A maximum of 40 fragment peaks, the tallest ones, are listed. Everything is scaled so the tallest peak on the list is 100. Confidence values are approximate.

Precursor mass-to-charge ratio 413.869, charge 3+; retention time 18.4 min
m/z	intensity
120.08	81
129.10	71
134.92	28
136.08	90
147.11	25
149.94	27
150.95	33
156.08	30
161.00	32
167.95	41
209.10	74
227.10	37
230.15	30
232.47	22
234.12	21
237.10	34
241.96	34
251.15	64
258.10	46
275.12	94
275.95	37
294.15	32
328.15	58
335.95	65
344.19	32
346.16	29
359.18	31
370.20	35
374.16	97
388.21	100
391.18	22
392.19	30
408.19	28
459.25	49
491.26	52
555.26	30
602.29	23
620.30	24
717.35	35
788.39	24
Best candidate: IHHAPEFNM(ox)K
Confidence: 99%
Chemical formula: C55H82N16O15S
Theoretical neutral mass: 1238.5866 Da
Share of listed intensity explained: 41%
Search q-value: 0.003
Neutral mass: 1238.585 Da
Stretches of unproven order: I1-H2, P5-E6
Marked peaks:
mz,ion
147.11,y_1
294.15,y_2
408.19,y_3
555.26,y_4
251.15,b_2
388.21,b_3
459.25,b_4
129.10,y_1-H2O
230.15,y_2-CH4SO
491.26,y_4-CH4SO
717.35,y_6-CH4SO
788.39,y_7-CH4SO
370.20,b_3-H2O
620.30,parent 2+
346.16,internal HHA
120.08,imm. F

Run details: Digestion enzyme: trypsin.